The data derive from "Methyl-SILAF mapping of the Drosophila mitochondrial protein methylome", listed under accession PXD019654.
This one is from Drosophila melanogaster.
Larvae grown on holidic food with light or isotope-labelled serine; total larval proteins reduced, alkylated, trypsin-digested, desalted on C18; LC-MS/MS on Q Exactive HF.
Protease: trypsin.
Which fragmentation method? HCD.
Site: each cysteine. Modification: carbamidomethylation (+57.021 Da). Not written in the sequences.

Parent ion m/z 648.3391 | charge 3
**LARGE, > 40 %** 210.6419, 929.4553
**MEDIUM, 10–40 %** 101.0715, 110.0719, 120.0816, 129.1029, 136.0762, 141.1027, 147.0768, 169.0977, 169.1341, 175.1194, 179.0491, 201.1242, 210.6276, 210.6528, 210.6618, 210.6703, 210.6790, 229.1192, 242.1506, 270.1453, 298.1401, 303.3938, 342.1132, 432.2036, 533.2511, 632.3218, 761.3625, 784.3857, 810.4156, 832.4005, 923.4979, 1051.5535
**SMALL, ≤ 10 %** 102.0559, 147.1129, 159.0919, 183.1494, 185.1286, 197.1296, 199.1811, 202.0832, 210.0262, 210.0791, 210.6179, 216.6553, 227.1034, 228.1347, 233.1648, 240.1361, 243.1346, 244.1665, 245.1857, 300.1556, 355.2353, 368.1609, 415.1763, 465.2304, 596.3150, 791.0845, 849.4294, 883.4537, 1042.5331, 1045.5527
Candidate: SSLGGLEASVLPAEVTPCR (prob. 90%)
Formula: C82H139N23O29S
Bond coverage: 8 of 18
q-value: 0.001
Protein match: Mitochondrial-processing peptidase subunit beta (UQCR-C1, Q9VFF0)
Location: 241-259
Species: Drosophila melanogaster
Neutral mass: 1941.995 Da
Residues whose order the peaks leave open: S1-V10, P17-C18
Ions assigned: y1 175.1194, y3 432.2036, y4 533.2511, y5 632.3218, y6 761.3625, y7 832.4005, y8 929.4553, y8++ 465.2304, y9 1042.5331, y3-NH3 415.1763, b3-H2O 270.1453, b9-H2O 784.3857, b10-H2O 883.4537, a2 147.0768, int. LGG 228.1347, int. PAE 298.1401, int. GLE 300.1556, Imm-E 102.0559